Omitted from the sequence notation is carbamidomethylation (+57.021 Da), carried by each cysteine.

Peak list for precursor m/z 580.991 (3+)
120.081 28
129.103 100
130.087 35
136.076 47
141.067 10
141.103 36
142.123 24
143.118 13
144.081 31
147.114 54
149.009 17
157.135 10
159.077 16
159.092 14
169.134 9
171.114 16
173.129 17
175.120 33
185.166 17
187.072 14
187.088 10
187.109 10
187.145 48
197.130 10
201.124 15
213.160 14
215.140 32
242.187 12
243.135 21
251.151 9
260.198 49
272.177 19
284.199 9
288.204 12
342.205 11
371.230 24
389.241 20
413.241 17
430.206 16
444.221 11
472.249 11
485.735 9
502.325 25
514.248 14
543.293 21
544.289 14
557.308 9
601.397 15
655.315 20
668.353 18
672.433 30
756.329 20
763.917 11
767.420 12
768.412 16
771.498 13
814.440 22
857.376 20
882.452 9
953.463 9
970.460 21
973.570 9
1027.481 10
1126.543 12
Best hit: ITGRDPQSDVAVIEIK [0.99]
Intensity explained: 51%
Backbone bonds with an ion: 11 of 15
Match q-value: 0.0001
Source protein: Similar to serine proteinase HtrA/DegQ/DegS family (htrA, Q1Q415)
Position in protein: 161-176
Measured neutral mass: 1739.951 Da
Residues the ladder does not order: G3-D5, P6-Q7, S8-D9
Labelled peaks:
- y1, 147.114
- y2, 260.198
- y3, 389.241
- y4, 502.325
- y5, 601.397
- y6, 672.433
- y7, 771.498
- y9, 973.570
- y14(2+), 763.917
- y15(2+), 814.440
- b2, 215.140
- b5, 543.293
- b7, 768.412
- b9, 970.460
- b9(2+), 485.735
- y1-18, 129.103
- y1-17, 130.087
- y2-18, 242.187
- y3-18, 371.230
- b2-18, 197.130
- b13-17(2+), 668.353
- a2, 187.145
- int. AVI, 284.199
- int. VIE, 342.205
- int. AVIE, 413.241
- int. TGRD, 430.206

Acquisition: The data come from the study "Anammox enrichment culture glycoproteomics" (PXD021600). The study's record names Candidatus Kuenenia stuttgartensis and Candidatus Brocadia sapporoensis. The study characterises the surface-layer protein glycosylation of anammox bacteria, mainly Ca. Kuenenia stuttgartiensis, using a new untargeted glycoproteomics approach that bins glycan masses from high-resolution shotgun proteomics data. Enrichment culture biomass and a gel-isolated putative surface-layer protein of Ca. Brocadia sapporoensis were analysed. Bead-beating lysis, TCA precipitation, reduction/alkylation, trypsin digestion, HLB desalting, optional ZIC glycopeptide enrichment or in-gel digestion; nanoLC C18 on Q Exactive Plus, DDA top10 (MS2 17K or 140K resolution). Sample conditions: material: enrichment culture biomass. Proteolytic enzyme: trypsin. How were the ions fragmented? By HCD.